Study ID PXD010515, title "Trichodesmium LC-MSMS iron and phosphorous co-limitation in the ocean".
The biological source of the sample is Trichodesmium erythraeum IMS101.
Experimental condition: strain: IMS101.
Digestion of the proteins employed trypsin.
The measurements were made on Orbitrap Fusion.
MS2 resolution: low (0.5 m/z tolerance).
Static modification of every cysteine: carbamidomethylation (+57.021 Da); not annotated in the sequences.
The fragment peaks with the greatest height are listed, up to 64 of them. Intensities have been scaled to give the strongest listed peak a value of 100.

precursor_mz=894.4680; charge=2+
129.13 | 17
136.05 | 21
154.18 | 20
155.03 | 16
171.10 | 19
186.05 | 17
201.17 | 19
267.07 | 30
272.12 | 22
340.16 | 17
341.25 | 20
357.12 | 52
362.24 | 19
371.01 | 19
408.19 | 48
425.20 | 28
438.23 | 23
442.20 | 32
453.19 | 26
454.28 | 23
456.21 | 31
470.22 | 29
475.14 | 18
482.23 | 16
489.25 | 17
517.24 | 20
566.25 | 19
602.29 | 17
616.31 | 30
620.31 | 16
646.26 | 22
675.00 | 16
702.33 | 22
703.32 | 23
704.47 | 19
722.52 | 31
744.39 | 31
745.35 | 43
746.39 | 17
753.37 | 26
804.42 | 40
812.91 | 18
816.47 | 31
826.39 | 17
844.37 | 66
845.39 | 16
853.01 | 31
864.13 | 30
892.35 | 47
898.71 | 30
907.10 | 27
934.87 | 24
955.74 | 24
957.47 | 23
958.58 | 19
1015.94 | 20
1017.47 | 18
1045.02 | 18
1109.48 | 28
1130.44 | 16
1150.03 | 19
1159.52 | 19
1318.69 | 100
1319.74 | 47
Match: NANGLPGFSQVEVISQK (99%)
Mods: none; Elemental formula: C78H126N22O26; Monoisotopic mass: 1786.9214 Da; Error: +0.0 ppm; Backbone bonds with an ion: 8 of 16; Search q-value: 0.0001; Measured neutral mass: 1786.921 Da; Order not shown by the fragments: N1-A2, P6-F8, S9-V11, E12-V13, S15-K17
Interpreted peaks:
129.13  y(1)-H2O
186.05  b(2)
272.12  a(3)
340.16  b(4)-NH3
357.12  b(4)
362.24  y(3)
442.20  a(5)
453.19  b(5)-NH3
470.22  b(5)
475.14  y(4)
703.32  y(6)
745.35  y(14)^2
753.37  b(8)-H2O
1017.47  y(9)
1318.69  y(12)
1319.74  y(12)+i